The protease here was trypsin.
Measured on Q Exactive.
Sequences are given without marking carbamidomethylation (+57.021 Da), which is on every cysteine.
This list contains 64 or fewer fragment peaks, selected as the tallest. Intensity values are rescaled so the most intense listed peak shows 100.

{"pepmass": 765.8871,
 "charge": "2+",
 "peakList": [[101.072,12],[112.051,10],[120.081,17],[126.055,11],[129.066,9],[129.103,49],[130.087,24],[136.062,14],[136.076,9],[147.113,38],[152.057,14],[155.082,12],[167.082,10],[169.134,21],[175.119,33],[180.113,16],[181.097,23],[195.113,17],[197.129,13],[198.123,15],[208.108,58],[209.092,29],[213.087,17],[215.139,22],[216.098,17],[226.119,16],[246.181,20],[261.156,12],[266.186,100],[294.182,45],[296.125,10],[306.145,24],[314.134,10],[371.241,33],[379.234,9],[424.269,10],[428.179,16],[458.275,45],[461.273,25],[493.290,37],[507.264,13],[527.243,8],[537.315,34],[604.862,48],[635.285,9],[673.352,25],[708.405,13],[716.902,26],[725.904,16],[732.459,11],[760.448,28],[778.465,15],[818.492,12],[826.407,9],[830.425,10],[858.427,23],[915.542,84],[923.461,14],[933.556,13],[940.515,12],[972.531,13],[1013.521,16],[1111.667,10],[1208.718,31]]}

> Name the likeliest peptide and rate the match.
GPLRS(+79.97)PGLPDTNVK (very high, 99%)

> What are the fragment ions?
y1-18 at 129.103, y1-17 at 130.087, y1 at 147.113, b2 at 155.082, y2 at 246.181, int. PDT-18 at 296.125, int. PDT at 314.134, b4 at 424.269, int. PDTN at 428.179, y4 at 461.273, b5-98 at 493.290, b10-17^2+ at 527.243, y6 at 673.352, precursor-98^2+ at 716.902, b8-98 at 760.448, a8 at 830.425, b8 at 858.427, y9 at 940.515, b10-98 at 972.531